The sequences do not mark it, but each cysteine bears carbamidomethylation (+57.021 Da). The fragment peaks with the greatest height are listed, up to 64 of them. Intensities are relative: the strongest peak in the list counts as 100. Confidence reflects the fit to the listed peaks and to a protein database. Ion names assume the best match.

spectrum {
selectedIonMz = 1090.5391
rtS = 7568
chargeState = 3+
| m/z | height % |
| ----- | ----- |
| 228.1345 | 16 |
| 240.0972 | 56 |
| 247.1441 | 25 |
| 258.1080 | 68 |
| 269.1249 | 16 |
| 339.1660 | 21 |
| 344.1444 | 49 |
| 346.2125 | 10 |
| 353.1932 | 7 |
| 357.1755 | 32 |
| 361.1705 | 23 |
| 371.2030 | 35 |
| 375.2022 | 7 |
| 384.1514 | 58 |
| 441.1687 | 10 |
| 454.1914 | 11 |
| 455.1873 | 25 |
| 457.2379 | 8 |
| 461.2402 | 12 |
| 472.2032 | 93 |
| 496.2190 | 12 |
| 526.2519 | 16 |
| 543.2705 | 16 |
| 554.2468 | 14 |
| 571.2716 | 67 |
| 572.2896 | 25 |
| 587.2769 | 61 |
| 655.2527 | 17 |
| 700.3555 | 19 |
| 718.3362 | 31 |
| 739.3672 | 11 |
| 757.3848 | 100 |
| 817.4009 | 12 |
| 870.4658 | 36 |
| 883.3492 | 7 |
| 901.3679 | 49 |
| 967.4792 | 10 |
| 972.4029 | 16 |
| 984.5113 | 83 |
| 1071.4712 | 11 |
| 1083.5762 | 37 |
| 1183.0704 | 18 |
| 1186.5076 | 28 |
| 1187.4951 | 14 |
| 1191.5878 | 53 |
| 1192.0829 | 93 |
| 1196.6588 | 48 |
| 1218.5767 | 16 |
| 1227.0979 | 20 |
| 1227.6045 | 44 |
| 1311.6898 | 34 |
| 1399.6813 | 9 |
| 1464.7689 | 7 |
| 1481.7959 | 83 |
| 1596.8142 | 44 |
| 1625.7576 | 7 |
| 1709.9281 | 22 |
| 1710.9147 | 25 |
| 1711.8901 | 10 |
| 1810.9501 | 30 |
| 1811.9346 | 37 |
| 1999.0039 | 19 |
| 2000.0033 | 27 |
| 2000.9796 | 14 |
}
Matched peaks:
| m/z | ion |
|---|---|
| 371.20 | y_3 +HSK |
| 587.28 | y_5 +SE |
| 700.36 | y_6 +I |
| 757.38 | y_7 +G |
| 870.47 | y_8 +I |
| 984.51 | y_9 +N |
| 1083.58 | y_10 +V |
| 1196.66 | y_11 +L |
| 1311.69 | y_12 +D |
| 1481.80 | y_14 +GL |
| 1596.81 | y_15 +D |
| 1810.95 | y_17 +TL |
| 1999.00 | y_19 +GM |
| 1191.59 | y_23^2 |
| 1227.10 | y_24^2 +A |
| 1399.68 | y_27^2 +VFV |
| 344.14 | b_3 +DVE |
| 472.20 | b_4 +Q |
| 571.27 | b_5 +V |
| 718.34 | b_6 +F |
| 817.40 | b_7 +V |
| 353.19 | y_3-H2O |
| 739.37 | y_7-H2O |
| 1464.77 | y_14-NH3 |
| 1183.07 | y_23-NH3^2 |
| 1218.58 | y_24-NH3^2 |
| 454.19 | b_4-H2O |
| 554.25 | b_5-NH3 |
| 967.48 | b_9-H2O |
| 228.13 | int QV |
| 240.10 | int EQ-H2O |
| 247.14 | int VF |
| 258.11 | int EQ |
| 269.12 | int PGN |
| 339.17 | int VEQ-H2O |
| 346.21 | int VFV |
| 357.18 | int VEQ |
| 375.20 | int QVF |
| 384.15 | int PGND |
| 441.17 | int SEHS |
| 1192.08 | y_23^2 isotope |
| 1227.60 | y_24^2 isotope |
| 2000.00 | y_19 isotope |
Proposed sequence: DVEQVFVAPGNDGMTLDGLDLVNIGISEHSK, confident, 99%
Modified residues: none
Formula: C141H225N37O50S
Calculated mass: 3268.5922 Da
Share of listed intensity explained: 80%
Backbone bonds with an ion: 19 of 30
Source protein: Phosphoribosylamine--glycine ligase (purD, A0AAX1K244)
Position in protein: 24-54
Measured neutral mass: 3268.595 Da

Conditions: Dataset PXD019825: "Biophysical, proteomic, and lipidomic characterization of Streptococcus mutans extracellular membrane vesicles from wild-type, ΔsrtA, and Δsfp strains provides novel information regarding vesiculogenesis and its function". organism=Streptococcus mutans serotype C. The protein sample was treated with trypsin for digestion. Spectra were acquired on Q Exactive HF.